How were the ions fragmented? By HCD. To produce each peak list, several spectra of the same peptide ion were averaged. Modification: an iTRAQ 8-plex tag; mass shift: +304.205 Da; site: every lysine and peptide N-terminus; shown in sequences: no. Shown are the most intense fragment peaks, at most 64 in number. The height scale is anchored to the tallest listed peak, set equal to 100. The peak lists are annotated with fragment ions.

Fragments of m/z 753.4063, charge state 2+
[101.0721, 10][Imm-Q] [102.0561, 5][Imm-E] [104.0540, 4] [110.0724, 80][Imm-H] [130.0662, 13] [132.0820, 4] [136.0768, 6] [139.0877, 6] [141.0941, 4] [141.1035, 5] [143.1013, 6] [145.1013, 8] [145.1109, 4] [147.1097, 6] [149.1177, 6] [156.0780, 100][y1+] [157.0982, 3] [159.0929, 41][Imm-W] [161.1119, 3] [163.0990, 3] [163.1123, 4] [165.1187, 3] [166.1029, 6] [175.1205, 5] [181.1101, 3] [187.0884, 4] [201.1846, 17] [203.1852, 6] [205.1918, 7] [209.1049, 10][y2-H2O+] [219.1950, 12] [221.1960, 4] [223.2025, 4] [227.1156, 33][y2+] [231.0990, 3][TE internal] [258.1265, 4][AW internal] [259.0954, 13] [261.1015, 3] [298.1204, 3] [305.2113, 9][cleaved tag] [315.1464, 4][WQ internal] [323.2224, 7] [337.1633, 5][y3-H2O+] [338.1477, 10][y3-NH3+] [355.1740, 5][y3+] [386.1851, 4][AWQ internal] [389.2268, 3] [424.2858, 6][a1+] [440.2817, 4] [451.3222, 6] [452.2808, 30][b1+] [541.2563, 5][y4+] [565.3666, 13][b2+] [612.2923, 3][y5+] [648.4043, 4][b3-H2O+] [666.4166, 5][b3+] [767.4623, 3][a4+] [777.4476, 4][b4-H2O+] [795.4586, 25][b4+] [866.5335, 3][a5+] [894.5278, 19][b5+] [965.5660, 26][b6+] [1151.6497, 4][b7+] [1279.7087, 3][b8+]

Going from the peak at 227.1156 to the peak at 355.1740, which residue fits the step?
Difference 128.0584, in line with glutamine (Q) (residue mass 128.0586).

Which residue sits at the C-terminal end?
H, that is, histidine.

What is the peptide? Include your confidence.
FITEVAWQAH
Estimated probability: 99%
Also possible: none

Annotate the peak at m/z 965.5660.
m/z 965.5660 is labelled b6+, which refers to the first 6 residues (FITEVA), charge 1+.

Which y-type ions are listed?
y1, y2, y3, y4 and y5.

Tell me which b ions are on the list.
b1, b2, b3, b4, b5, b6, b7 and b8.